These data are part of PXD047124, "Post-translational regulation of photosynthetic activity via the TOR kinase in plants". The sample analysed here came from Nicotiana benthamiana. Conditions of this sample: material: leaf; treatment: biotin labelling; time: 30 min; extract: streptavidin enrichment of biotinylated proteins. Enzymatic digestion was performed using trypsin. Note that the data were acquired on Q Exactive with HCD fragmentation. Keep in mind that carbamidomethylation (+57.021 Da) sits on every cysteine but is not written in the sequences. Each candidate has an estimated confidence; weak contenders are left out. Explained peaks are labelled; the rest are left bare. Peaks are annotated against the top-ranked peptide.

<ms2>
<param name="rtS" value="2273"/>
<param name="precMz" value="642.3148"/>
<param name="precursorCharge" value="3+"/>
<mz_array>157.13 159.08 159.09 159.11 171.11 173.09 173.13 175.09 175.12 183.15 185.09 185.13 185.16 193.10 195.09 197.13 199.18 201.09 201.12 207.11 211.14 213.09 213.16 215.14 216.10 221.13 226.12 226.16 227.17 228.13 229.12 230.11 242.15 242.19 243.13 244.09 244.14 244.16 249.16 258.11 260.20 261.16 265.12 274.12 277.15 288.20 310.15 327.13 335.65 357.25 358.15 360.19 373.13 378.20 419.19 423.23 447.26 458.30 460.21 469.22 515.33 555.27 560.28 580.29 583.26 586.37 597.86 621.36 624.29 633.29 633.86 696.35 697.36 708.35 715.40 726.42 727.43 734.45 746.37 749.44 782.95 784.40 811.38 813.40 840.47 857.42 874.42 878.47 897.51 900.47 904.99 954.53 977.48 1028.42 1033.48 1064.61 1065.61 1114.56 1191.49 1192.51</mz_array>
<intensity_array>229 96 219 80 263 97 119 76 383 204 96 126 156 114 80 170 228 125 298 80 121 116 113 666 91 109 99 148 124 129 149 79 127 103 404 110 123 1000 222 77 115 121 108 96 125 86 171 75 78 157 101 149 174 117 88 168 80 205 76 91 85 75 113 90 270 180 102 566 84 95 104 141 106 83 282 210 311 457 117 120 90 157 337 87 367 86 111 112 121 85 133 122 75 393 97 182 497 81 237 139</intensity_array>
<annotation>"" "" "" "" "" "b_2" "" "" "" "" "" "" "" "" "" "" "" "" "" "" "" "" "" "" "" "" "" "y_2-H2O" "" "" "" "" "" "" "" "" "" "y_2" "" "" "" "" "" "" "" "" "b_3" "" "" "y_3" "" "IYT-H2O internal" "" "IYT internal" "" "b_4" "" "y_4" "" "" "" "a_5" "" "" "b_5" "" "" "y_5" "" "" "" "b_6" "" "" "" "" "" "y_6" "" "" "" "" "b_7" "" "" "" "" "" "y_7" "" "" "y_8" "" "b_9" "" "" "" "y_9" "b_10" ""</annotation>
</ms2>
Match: ATHICLDCGYIYTLPK
Match confidence: confident, 99%
Modified residues: only the fixed ones; Precursor error: +0.1 ppm; Share of listed intensity explained: 30%; Bond coverage: 13 of 15